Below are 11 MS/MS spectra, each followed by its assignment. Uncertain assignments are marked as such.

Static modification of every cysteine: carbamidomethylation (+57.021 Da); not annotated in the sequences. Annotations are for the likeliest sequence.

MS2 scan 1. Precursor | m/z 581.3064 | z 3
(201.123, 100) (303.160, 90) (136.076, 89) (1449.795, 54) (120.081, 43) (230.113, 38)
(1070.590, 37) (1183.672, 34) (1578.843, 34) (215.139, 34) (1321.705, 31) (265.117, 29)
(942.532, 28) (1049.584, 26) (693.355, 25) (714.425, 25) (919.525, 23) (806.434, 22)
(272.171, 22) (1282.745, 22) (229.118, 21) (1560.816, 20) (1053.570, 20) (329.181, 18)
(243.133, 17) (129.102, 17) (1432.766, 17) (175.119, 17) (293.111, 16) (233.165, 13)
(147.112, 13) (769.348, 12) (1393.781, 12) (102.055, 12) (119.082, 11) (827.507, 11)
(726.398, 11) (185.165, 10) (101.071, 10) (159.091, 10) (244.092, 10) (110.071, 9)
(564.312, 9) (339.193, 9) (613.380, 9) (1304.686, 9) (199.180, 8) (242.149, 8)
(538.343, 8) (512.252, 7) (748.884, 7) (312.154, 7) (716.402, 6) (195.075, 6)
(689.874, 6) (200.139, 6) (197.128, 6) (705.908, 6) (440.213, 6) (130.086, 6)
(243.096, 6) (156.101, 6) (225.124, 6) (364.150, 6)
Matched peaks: -
Proposed peptide: no confident match

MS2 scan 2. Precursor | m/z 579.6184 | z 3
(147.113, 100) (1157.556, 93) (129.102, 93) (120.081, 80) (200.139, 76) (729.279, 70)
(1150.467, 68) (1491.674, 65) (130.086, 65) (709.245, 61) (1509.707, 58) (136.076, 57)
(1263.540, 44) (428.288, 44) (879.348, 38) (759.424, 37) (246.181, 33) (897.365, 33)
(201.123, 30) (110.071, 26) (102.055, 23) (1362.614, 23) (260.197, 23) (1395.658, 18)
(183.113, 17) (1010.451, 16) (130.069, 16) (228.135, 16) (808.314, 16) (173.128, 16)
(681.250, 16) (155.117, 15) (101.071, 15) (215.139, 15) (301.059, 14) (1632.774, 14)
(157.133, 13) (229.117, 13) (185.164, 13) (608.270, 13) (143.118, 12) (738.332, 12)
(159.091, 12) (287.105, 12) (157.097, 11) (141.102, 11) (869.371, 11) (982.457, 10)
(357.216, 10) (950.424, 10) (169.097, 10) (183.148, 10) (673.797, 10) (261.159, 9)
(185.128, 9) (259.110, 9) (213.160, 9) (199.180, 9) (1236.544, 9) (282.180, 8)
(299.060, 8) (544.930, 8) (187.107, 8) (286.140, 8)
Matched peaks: 102.055: imm. E, 129.102: y1-H2O+, 130.086: y1-NH3+, 147.113: y1+, 157.097: int VG, 185.164: int LV-CO, 200.139: a2+, 201.123: int EV-CO, 213.160: int LV, 228.135: b2+, 229.117: int EV, 246.181: y2+, 286.140: int GDL, 357.216: y3-H2O+, 681.250: a6+, 709.245: b6+, 759.424: y7+, 808.314: b7+, 879.348: b8+, 1150.467: b11+, 1263.540: b12+, 1362.614: b13+, 1395.658: y13+, 1491.674: b14+, 1509.707: y14+
Proposed peptide: NINAEEVAVGDLVEVK + a calcium ion in place of two protons (+37.947 Da) (site open), very likely

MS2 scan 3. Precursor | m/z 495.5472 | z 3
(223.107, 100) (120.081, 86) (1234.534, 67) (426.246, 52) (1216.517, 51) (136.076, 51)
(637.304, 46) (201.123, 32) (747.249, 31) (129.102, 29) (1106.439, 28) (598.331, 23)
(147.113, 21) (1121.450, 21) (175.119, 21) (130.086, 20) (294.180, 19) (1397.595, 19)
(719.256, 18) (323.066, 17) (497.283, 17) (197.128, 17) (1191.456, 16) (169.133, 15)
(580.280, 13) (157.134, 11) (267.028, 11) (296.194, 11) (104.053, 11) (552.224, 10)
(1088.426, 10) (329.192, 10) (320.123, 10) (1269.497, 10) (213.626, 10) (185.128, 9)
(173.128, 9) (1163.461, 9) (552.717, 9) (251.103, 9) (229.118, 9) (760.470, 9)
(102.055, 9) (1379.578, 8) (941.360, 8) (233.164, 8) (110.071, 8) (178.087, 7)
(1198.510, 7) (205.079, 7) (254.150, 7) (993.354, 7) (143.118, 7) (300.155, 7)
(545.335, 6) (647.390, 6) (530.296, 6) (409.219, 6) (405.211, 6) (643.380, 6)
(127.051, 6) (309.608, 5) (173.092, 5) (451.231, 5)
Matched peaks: 102.055: imm. E, 104.053: imm. M, 120.081: imm. F, 129.102: y1-H2O+, 130.086: y1-NH3+, 136.076: imm. Y, 147.113: y1+, 157.134: int LA-CO, 173.128: int LS-CO, 185.128: int LA, 201.123: int LS, 223.107: a2+, 251.103: b2+, 294.180: y2+, 405.211: y3-H2O+, 552.224: y9-H2O++, 552.717: y9-NH3++, 719.256: a6+, 747.249: b6+, 1121.450: y9+, 1163.461: a10+, 1191.456: b10+, 1216.517: y10-H2O+, 1234.534: y10+, 1379.578: y11-H2O+, 1397.595: y11+
Proposed peptide: SYLSEEMLAEFK and a calcium ion in place of two protons (+37.947 Da), position not fixed by the fragments, very likely

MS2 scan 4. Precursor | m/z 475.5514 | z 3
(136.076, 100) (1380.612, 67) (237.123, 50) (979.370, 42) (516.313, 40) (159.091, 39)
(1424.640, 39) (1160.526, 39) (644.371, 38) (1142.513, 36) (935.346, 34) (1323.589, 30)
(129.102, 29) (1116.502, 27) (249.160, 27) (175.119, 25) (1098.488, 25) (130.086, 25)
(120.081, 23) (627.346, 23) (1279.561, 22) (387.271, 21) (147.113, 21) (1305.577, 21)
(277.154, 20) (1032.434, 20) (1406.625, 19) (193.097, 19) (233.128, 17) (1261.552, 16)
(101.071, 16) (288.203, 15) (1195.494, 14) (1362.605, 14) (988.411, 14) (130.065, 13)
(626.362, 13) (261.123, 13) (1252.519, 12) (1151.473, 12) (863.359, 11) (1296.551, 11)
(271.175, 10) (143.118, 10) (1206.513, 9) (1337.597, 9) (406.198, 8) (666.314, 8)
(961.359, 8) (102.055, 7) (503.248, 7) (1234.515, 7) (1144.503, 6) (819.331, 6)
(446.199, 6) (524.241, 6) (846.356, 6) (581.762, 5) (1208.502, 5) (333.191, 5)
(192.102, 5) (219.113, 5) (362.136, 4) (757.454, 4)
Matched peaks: 129.102: y1-H2O+, 130.086: y1-NH3+, 136.076: imm. Y, 147.113: y1+, 159.091: imm. W, 237.123: a2+, 333.191: y2+, 961.359: b8-H2O+, 979.370: b8+, 1142.513: y9-H2O+, 1160.526: y9+, 1305.577: y10-H2O+, 1323.589: y10+, 1424.640: p+
Proposed peptide: TYSYLTPDLWK + a calcium ion in place of two protons (+37.947 Da) (site open), very likely

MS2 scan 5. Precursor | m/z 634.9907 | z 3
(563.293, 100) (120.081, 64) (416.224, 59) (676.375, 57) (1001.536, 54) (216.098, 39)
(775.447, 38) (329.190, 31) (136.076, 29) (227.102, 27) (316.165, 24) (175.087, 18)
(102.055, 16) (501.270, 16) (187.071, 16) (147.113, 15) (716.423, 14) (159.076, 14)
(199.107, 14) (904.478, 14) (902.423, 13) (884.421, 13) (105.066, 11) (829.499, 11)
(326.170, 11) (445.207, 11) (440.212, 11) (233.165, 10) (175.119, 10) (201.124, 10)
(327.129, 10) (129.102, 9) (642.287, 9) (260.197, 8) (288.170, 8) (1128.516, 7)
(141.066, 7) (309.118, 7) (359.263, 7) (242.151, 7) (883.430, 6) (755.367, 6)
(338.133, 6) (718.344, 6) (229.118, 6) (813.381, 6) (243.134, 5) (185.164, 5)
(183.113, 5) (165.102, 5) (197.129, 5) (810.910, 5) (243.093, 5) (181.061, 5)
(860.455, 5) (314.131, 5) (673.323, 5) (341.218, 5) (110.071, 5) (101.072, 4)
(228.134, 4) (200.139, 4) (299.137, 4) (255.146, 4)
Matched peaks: 102.055: imm. E, 120.081: imm. F, 159.076: a2+, 165.102: y3++, 175.119: y1+, 187.071: b2+, 199.107: int EP-CO, 201.124: int EV-CO, 216.098: a3+, 227.102: int EP, 229.118: int EV, 243.134: int LE, 255.146: y2-NH3+, 288.170: int IW(+15.99)-CO, 316.165: int IW(+15.99), 326.170: int PEV, 327.129: b4-H2O+, 329.190: y3+, 416.224: y4+, 440.212: b5-H2O+, 445.207: int W(+15.99)LE, 501.270: y9++, 563.293: y5+, 642.287: b6-H2O+, 676.375: y6+, 755.367: b7-H2O+, 775.447: y7+, 884.421: b8-H2O+, 902.423: b8+, 904.478: y8+, 1001.536: y9+, 1128.516: b10+
Proposed peptide: ADGTIW(+15.99)LEPEVLFSGPR, likely

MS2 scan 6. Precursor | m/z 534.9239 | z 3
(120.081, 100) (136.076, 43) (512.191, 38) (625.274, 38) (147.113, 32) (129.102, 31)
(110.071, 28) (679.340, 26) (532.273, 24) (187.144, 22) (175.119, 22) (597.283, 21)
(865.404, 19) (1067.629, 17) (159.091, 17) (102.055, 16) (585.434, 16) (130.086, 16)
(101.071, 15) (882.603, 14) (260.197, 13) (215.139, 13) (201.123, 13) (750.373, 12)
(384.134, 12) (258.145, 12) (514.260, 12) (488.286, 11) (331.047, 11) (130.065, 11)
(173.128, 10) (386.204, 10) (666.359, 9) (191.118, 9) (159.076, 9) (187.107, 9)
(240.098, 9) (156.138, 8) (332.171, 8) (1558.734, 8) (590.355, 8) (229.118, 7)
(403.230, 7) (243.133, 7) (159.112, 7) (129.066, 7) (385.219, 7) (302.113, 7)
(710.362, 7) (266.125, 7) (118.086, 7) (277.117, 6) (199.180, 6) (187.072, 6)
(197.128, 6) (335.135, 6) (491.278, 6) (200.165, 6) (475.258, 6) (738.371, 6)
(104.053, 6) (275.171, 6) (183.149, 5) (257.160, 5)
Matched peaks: 101.071: imm. Q, 102.055: imm. E, 104.053: imm. M, 110.071: imm. H, 120.081: imm. F, 129.102: y1-H2O+, 130.086: y1-NH3+, 147.113: y1+, 159.076: int DA-CO, 187.072: int DA, 201.123: int LD-CO, 229.118: int LD, 257.160: y2-H2O+, 258.145: y2-NH3+, 266.125: int HQ, 275.171: y2+, 277.117: int FE, 384.134: b3+, 385.219: y3-H2O+, 386.204: y3-NH3+, 403.230: y3+, 512.191: b4+, 514.260: y4-H2O+, 532.273: y4+, 597.283: a5+, 625.274: b5+, 679.340: y5+, 750.373: y6+, 865.404: y7+
Proposed peptide: DMHQILDAFEQQK, near certain
Calculated monoisotopic mass: 1601.7508 Da
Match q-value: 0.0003

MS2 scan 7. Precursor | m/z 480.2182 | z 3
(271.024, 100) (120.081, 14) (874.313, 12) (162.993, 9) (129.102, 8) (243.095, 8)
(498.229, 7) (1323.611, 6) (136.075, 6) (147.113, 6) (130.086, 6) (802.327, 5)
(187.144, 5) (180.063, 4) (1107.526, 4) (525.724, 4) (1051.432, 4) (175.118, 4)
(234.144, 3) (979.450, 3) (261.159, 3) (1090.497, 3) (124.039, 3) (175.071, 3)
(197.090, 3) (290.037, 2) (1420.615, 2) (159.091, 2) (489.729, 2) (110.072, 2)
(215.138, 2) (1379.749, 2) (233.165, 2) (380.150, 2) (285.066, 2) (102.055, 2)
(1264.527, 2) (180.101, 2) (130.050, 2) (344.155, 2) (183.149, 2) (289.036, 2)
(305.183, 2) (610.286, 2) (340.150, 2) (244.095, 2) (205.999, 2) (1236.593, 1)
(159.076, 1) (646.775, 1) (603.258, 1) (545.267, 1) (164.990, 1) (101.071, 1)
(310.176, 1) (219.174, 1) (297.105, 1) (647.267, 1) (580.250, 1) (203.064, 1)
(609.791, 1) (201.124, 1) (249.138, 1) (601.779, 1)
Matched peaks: 102.055: imm. E, 120.081: imm. F, 129.102: y1-H2O+, 130.086: y1-NH3+, 136.075: imm. Y, 147.113: y1+, 175.071: a2+, 203.064: b2+, 234.144: y2+, 305.183: y3+, 380.150: int LD(+37.95)L, 545.267: y9-H2O++, 609.791: y10-H2O++, 610.286: y10-NH3++, 874.313: b7+, 1090.497: y9-NH3+, 1107.526: y9+, 1236.593: y10+, 1323.611: y11+
Proposed peptide: DSELYLDLFASK + a calcium ion in place of two protons (+37.947 Da) (site open), very likely

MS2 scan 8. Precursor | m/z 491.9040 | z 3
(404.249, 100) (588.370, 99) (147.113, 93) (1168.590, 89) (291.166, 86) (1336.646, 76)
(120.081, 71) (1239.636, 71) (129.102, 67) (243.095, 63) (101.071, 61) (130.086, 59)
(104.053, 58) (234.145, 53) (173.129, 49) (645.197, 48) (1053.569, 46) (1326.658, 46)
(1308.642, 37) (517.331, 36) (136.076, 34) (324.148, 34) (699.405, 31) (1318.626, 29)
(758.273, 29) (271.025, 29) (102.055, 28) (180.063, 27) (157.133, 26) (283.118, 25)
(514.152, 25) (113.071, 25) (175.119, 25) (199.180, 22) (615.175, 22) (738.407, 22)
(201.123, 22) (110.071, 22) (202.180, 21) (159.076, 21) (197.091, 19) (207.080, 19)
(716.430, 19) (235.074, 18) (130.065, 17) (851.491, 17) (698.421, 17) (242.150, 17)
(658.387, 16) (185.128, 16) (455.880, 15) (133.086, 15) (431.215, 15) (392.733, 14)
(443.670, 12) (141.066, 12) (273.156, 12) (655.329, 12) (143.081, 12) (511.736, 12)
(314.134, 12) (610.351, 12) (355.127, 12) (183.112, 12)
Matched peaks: 101.071: imm. Q, 104.053: imm. M, 129.102: y1-H2O+, 130.086: y1-NH3+, 141.066: int SA-H2O, 147.113: y1+, 157.133: int AL-CO, 159.076: int SA, 185.128: int AL, 207.080: a2+, 234.145: y2+, 235.074: b2+, 242.150: int LQ, 273.156: y3-H2O+, 291.166: y3+, 404.249: y4+, 514.152: b5+, 517.331: y5+, 588.370: y6+, 645.197: b6+, 655.329: y13-NH3++, 698.421: y7-H2O+, 699.405: y7-NH3+, 716.430: y7+, 758.273: b7+, 1168.590: y11+, 1239.636: y12+, 1308.642: y13-H2O+, 1326.658: y13+
Proposed peptide: M(+15.99)SADAMLQALLGSK plus a sodium ion in place of a proton (+21.982 Da), site not determined, very likely

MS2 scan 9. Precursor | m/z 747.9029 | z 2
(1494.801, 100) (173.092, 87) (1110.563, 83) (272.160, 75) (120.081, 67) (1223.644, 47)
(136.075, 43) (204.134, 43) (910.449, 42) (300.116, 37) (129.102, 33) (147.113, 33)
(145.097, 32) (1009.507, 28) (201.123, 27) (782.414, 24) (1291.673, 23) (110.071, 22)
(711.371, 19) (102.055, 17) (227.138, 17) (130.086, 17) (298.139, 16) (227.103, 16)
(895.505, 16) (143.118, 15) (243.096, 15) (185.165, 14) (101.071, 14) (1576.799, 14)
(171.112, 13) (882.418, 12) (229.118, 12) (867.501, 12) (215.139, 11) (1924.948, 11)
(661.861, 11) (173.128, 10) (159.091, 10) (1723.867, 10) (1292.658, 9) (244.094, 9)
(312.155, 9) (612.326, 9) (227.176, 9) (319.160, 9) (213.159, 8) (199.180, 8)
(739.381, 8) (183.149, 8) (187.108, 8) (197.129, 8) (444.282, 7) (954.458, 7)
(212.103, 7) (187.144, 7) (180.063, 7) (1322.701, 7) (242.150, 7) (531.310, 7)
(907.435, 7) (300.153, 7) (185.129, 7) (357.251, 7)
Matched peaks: 102.055: imm. E, 129.102: y1-H2O+, 130.086: y1-NH3+, 143.118: int AV-CO, 145.097: a2+, 147.113: y1+, 171.112: int AV, 173.092: b2+, 173.128: int TV-CO, 185.165: int VI-CO, 187.108: y2-NH3+, 187.144: int IT-CO, 197.129: int IT-H2O, 201.123: int TV, 204.134: y2+, 213.159: int VI, 215.139: int IT, 229.118: int VE, 272.160: b3+, 319.160: y3+, 531.310: y5+, 612.326: y11++, 661.861: y12++, 739.381: p-NH3++, 910.449: y8+, 1009.507: y9+, 1110.563: y10+, 1223.644: y11+, 1291.673: b12+, 1322.701: y12+, 1494.801: p+
Proposed peptide: TAVITVVEEVIDGK with a sodium ion in place of a proton (+21.982 Da); the site is not settled, very likely

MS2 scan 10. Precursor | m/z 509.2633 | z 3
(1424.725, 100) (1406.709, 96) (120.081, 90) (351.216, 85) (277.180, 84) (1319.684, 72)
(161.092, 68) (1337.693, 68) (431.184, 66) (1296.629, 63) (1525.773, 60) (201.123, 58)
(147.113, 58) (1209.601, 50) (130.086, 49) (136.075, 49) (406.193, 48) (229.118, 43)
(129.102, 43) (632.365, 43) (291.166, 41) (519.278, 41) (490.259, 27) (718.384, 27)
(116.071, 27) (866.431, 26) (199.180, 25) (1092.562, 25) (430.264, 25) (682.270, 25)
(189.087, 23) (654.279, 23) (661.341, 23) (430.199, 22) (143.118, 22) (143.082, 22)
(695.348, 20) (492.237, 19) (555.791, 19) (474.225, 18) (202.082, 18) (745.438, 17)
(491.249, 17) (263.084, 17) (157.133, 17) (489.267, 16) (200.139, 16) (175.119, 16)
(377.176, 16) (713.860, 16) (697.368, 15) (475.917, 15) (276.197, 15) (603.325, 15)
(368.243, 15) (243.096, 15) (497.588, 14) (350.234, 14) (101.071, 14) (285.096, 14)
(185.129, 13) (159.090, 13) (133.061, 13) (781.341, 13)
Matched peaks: 129.102: y1-H2O+, 130.086: y1-NH3+, 147.113: y1+, 161.092: a2+, 189.087: b2+, 291.166: y3+, 406.193: y4+, 519.278: y5+, 555.791: y10++, 603.325: y11-H2O++, 632.365: y6+, 654.279: a6+, 682.270: b6+, 745.438: y7+, 781.341: b7+, 1092.562: y10-H2O+, 1319.684: y12-H2O+, 1337.693: y12+, 1406.709: y13-H2O+, 1424.725: y13+, 1525.773: p+
Proposed peptide: TSNIDLVLLIDGSK with a calcium ion in place of two protons (+37.947 Da); the site is not settled, very likely

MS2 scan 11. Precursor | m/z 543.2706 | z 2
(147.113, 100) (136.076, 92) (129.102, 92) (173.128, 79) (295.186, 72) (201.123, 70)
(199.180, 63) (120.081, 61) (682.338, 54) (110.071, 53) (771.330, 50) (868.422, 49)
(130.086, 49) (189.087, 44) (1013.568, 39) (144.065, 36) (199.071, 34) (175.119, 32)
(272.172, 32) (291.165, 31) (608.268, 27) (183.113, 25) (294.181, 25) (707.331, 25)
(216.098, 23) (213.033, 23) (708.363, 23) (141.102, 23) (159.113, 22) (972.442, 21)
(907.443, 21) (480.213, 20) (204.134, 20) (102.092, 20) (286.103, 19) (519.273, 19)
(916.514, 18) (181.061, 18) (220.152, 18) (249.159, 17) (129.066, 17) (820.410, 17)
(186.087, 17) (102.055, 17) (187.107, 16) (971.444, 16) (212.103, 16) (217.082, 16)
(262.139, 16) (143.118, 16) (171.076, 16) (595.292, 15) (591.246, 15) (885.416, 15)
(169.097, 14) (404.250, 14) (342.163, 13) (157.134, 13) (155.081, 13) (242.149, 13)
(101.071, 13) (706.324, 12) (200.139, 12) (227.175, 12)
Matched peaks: 101.071: imm. Q, 129.102: y1-H2O+, 130.086: y1-NH3+, 136.076: imm. Y, 147.113: y1+, 173.128: a2+, 183.113: b2-H2O+, 201.123: b2+, 262.139: y2+, 480.213: y4+, 591.246: y5-NH3+, 608.268: y5+, 707.331: y6-CH4SO+, 771.330: y6+, 971.444: y8+, 972.442: y8+ 13C
Proposed peptide: ISLYQAM(+15.99)DK at M+1, near certain
Calculated monoisotopic mass: 1083.5270 Da
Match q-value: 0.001

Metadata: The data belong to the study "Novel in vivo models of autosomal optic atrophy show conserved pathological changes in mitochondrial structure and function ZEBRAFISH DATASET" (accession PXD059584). Sample: Danio rerio. The sample was digested using trypsin. Instrument: Q Exactive. Peaks come from MaxQuant's processed lists, in which most multiply charged fragments are given as 1+.